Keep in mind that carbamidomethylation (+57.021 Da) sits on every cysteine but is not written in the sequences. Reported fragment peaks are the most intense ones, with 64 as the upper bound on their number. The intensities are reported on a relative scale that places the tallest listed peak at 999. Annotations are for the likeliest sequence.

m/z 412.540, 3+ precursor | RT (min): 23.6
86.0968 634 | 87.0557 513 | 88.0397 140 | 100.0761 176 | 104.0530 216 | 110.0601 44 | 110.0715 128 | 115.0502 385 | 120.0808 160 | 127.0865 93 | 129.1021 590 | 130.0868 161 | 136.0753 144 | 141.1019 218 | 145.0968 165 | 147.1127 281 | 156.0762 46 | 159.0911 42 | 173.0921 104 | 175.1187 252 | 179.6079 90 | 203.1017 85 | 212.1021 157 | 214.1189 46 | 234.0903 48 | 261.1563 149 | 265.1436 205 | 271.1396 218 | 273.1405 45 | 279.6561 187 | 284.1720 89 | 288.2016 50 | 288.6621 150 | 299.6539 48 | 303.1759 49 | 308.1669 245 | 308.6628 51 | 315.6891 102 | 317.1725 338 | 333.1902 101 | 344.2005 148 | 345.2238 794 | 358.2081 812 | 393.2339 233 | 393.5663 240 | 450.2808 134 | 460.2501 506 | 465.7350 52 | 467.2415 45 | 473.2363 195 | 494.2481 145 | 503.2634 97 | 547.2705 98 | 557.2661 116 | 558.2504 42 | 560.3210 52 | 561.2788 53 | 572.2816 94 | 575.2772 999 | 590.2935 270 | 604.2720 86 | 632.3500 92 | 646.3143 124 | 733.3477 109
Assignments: 175.1187 = y1 | 288.2016 = y2 | 345.2238 = y3 | 460.2501 = y4 | 575.2772 = y5 | 646.3143 = y6 | 733.3477 = y7 | 503.2634 = b3 | 590.2935 = b4 | 557.2661 = y5-H2O | 558.2504 = y5-NH3 | 572.2816 = b4-H2O | 86.0968 = L/I immonium | 88.0397 = D immonium | 104.0530 = M immonium
First choice: LK(gg)M(ox)SADDGIR
Confidence: 99%
Modified residues: a diglycine remnant of ubiquitin on K2 and oxidation on M3
Molecular formula: C49H86N16O19S
Share of listed intensity explained: 36%
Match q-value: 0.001
From protein: Beta-2-syntrophin (Sntb2, Q61235)
Location: 468-477
Observed mass: 1234.598 Da

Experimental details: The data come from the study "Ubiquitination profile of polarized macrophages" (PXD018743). The sample comes from Mus musculus. The sample: material: macrophages; treatment: vehicle (PBS); extract: K-ε-GG ubiquitin remnant peptide enrichment. Cleaved with trypsin. Spectra were recorded on Q Exactive using HCD fragmentation.